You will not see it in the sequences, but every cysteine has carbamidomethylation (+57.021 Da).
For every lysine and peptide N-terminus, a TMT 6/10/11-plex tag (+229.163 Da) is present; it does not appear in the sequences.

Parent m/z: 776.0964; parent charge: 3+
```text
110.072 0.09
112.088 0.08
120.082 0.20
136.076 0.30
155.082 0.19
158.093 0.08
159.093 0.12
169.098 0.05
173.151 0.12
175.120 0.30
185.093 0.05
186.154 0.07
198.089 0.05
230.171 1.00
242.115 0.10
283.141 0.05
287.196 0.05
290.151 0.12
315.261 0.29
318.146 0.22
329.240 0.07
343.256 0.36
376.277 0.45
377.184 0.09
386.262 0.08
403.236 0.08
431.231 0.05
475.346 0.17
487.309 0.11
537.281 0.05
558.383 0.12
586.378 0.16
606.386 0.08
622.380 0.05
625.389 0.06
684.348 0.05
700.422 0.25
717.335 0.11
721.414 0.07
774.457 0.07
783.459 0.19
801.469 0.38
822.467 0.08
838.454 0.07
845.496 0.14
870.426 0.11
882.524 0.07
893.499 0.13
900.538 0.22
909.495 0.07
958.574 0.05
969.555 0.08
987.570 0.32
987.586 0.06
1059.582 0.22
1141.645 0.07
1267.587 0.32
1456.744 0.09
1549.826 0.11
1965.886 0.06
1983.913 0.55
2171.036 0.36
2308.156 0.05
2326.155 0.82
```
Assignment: GVTVNTVSPGYIATDM(ox)VK
Match confidence: 80%
Other possibilities: GVTVNTVSP(ox)GYIATDMVK, 15%
Too few site-determining ions to place the modification firmly.
Organism: Cupriavidus necator
Interpreted peaks (top candidate):
```text
110.072 0.09 none
112.088 0.08 none
120.082 0.20 none
136.076 0.30 imm Y
155.082 0.19 none
158.093 0.08 none
159.093 0.12 none
169.098 0.05 none
173.151 0.12 none
175.120 0.30 none
185.093 0.05 none
186.154 0.07 none
198.089 0.05 none
230.171 1.00 intact tag
242.115 0.10 internal-SPG
283.141 0.05 none
287.196 0.05 b1
290.151 0.12 none
315.261 0.29 none
318.146 0.22 internal-PGY
329.240 0.07 none
343.256 0.36 none
376.277 0.45 y1
377.184 0.09 none
386.262 0.08 b2
403.236 0.08 none
431.231 0.05 internal-PGYI
475.346 0.17 y2
487.309 0.11 b3
537.281 0.05 none
558.383 0.12 a4
586.378 0.16 b4
606.386 0.08 none
622.380 0.05 y3
625.389 0.06 none
684.348 0.05 none
700.422 0.25 b5
717.335 0.11 none
721.414 0.07 none
774.457 0.07 y5-CH4SO
783.459 0.19 b6-H2O
801.469 0.38 b6
822.467 0.08 none
838.454 0.07 y5
845.496 0.14 y6-CH4SO
870.426 0.11 none
882.524 0.07 b7-H2O
893.499 0.13 none
900.538 0.22 b7
909.495 0.07 y6
958.574 0.05 y7-CH4SO
969.555 0.08 b8-H2O
987.570 0.32 b8
987.586 0.06 none
1059.582 0.22 none
1141.645 0.07 b10
1267.587 0.32 none
1456.744 0.09 none
1549.826 0.11 none
1965.886 0.06 none
1983.913 0.55 none
2171.036 0.36 none
2308.156 0.05 none
2326.155 0.82 none
```

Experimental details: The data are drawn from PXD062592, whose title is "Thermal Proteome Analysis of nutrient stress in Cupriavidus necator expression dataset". Species: Cupriavidus necator H16. Conditions of this sample: strain: H16; material: cells. Proteins were proteolysed with trypsin. Spectra were acquired on Q Exactive. These are deconvoluted peaks, so an ion of higher charge, the precursor included, can appear at its 1+ m/z.